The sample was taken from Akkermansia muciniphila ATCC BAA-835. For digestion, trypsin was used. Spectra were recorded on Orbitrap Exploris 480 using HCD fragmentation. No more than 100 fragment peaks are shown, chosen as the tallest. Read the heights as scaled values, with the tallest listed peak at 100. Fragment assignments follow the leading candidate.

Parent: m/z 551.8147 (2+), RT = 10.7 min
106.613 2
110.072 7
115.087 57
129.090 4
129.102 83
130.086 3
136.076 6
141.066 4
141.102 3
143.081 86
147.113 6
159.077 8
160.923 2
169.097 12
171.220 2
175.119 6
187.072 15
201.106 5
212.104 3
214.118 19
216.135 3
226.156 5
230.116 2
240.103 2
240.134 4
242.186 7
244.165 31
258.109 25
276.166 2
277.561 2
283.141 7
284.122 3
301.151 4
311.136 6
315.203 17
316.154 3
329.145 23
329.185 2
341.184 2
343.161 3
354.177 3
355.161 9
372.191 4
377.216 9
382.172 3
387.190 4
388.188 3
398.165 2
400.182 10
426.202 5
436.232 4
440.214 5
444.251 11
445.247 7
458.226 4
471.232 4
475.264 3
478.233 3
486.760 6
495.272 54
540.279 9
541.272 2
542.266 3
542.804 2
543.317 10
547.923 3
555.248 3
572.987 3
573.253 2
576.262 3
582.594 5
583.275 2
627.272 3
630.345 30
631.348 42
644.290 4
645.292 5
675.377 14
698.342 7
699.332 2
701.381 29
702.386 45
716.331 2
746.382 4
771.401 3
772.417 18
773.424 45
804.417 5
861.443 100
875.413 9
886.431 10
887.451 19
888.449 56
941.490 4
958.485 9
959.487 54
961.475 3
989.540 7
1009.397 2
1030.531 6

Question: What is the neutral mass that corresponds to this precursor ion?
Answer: It is 1101.615 Da, since (m/z − 1.00728) × 2 gives that value.

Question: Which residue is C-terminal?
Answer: It is arginine (R).

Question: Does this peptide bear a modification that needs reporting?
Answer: None to report.

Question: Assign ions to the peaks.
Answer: 175.119 = y1, 475.264 = y4, 675.377 = y6, 804.417 = y7, 861.443 = y8, 989.540 = y9, 495.272 = y9(2+), 242.186 = b2, 329.185 = y6-H2O(2+), 486.760 = y9-NH3(2+), 542.804 = precursor-H2O(2+)

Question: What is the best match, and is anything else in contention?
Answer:
- IKGESLNVSR, probability 0.99
Looks chimeric with: AAADAASVEAPK (2+), giving 143.081 = b2, 147.113 = y1, 214.118 = b3, 244.165 = y2, 315.203 = y3, 329.145 = b4, 400.182 = b5, 543.317 = y5, 630.345 = y6, 701.381 = y7, 772.417 = y8, 887.451 = y9, 958.485 = y10